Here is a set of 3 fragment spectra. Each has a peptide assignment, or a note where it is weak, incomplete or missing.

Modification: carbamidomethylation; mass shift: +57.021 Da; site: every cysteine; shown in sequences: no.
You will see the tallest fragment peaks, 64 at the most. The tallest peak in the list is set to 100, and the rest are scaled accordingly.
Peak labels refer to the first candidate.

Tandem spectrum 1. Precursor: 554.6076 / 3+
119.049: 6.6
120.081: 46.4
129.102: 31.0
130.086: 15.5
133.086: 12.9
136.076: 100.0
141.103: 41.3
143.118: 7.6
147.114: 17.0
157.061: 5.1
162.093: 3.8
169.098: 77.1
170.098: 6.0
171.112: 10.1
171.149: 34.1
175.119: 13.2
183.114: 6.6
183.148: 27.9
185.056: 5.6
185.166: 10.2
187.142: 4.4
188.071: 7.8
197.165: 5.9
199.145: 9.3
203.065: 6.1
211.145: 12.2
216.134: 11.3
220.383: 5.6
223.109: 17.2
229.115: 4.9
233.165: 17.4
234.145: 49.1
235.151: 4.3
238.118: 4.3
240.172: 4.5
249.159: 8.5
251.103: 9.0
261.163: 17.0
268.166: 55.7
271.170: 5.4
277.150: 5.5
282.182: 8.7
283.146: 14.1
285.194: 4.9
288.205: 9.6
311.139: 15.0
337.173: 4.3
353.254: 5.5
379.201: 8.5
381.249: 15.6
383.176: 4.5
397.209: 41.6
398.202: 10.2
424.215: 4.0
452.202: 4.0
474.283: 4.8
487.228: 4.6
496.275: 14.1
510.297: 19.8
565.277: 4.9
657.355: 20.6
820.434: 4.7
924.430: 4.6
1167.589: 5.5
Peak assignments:
147.114 y1
234.145 y2
397.209 y3
510.297 y4
657.355 y5
820.434 y6
169.098 b2
268.166 b3
381.249 b4
496.275 b5
129.102 y1-H2O
130.086 y1-NH3
216.134 y2-H2O
379.201 y3-H2O
141.103 a2
240.172 a3
353.254 a4
185.056 int DS-H2O
203.065 int DS
223.109 int SY-CO
251.103 int SY
283.146 int YF-CO
311.139 int YF
120.081 immonium F
136.076 immonium Y
Best candidate: APVLDSDGSYFIYSK (near certain)
Formula: C77H112N16O25 | Calculated monoisotopic mass: 1660.7985 Da | Peptide ends: one end was not made by the enzyme

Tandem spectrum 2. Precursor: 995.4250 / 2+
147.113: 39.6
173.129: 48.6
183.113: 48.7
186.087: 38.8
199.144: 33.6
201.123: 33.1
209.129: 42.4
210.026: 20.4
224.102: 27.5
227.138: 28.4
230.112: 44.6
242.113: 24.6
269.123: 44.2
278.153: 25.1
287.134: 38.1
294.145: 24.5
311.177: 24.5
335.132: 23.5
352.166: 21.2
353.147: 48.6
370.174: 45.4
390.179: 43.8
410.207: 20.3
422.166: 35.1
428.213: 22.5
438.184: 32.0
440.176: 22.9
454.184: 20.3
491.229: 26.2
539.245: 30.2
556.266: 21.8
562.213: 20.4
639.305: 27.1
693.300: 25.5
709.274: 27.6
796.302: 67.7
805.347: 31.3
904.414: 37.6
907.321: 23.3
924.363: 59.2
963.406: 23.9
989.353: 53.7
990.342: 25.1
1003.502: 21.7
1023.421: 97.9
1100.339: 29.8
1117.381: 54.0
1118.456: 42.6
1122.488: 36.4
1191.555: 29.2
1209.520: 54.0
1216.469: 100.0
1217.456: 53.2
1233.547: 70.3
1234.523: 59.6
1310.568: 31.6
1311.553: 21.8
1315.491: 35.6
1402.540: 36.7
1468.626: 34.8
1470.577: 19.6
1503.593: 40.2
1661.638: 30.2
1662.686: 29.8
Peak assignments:
147.113 y1
278.153 y2
438.184 y3
227.138 b2
1003.502 b8
1233.547 b10
709.274 y11-H2O^2
209.129 b2-H2O
199.144 a2
Best candidate: [+42.0106]-LAEQAERYDDM[+15.9949]ATCMK (long shot)

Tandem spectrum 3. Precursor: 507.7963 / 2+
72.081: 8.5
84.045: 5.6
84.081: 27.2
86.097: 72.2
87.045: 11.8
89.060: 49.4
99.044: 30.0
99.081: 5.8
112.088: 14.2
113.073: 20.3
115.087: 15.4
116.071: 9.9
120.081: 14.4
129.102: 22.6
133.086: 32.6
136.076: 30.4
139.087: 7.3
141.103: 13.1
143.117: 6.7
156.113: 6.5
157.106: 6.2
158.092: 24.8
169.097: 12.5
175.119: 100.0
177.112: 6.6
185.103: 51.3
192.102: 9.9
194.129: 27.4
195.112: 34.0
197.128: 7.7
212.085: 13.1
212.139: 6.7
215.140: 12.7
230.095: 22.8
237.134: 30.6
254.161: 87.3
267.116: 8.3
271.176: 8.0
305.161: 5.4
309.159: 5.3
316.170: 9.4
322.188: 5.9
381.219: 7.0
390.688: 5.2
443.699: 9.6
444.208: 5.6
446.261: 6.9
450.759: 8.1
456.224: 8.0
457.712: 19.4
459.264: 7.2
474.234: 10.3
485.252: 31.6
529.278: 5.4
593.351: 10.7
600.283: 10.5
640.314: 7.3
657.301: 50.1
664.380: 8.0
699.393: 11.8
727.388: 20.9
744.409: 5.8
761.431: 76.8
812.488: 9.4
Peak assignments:
175.119 y1
664.380 y6
761.431 y7
381.219 y7^2
254.161 b2
727.388 b7
158.092 y1-NH3
271.176 y2-NH3
744.409 y7-NH3
450.759 y8-NH3^2
237.134 b2-NH3
699.393 a7
474.234 int PAFSA
86.097 immonium L/I
112.088 immonium R-NH3
120.081 immonium F
Best candidate: PRPAFSAIR (near certain)
Formula: C46H75N15O11 | Calculated monoisotopic mass: 1013.5770 Da | From protein: Complement C1q subcomponent subunit A (C1qa, P98086) | Peptide ends: one end was not made by the enzyme

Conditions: Sample origin: Mus musculus. Proteolysis: trypsin. Mass spectrometer LTQ Orbitrap Velos, fragmentation HCD.